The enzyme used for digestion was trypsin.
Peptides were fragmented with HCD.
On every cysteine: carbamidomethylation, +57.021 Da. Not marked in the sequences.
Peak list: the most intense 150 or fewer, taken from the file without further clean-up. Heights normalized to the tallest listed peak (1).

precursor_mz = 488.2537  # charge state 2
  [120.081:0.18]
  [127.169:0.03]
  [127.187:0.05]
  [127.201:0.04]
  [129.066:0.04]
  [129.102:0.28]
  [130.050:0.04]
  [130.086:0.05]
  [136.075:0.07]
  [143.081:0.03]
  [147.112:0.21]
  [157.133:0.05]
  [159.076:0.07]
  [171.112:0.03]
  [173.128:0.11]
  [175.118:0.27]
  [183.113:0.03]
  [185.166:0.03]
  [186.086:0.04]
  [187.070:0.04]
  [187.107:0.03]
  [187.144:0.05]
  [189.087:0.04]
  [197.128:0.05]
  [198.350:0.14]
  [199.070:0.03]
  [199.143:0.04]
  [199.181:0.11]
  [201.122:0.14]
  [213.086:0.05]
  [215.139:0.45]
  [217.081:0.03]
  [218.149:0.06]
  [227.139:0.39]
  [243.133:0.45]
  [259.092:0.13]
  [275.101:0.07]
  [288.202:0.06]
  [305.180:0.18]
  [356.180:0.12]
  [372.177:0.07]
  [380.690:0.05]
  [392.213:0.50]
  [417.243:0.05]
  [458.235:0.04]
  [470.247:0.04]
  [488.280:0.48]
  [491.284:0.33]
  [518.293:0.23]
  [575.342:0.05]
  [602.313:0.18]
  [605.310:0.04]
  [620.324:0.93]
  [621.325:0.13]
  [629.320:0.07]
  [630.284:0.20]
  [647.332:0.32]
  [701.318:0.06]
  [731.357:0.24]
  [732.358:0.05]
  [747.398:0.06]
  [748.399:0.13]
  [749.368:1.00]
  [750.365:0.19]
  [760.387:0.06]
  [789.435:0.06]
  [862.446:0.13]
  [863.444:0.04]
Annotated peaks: {"147.11": "y(1) +K", "218.15": "y(2) +A", "305.18": "y(3) +S", "392.21": "y(4) +S", "491.28": "y(5) +V", "620.32": "y(6) +E", "749.37": "y(7) +E", "862.45": "y(8) +L", "227.14": "b(2) +(ac)-AL", "356.18": "b(3) +E", "129.10": "y(1)-H2O", "130.09": "y(1)-NH3", "201.12": "y(2)-NH3", "602.31": "y(6)-H2O", "731.36": "y(7)-H2O", "199.14": "a(2)", "159.08": "int(SA)", "187.11": "int(VS)", "215.14": "int(LE-CO)", "243.13": "int(LE)", "259.09": "int(EE)", "372.18": "int(LEE)", "621.33": "y(6) isotope", "732.36": "y(7)-H2O isotope", "750.37": "y(7) isotope", "863.44": "y(8) isotope"}
Candidate: (ac)-ALEEVSSAK, 0.99
Precursor error: +0.8 ppm; Share of listed intensity explained: 64%; Bonds covered: 8 of 8; Precursor neutral mass: 974.493 Da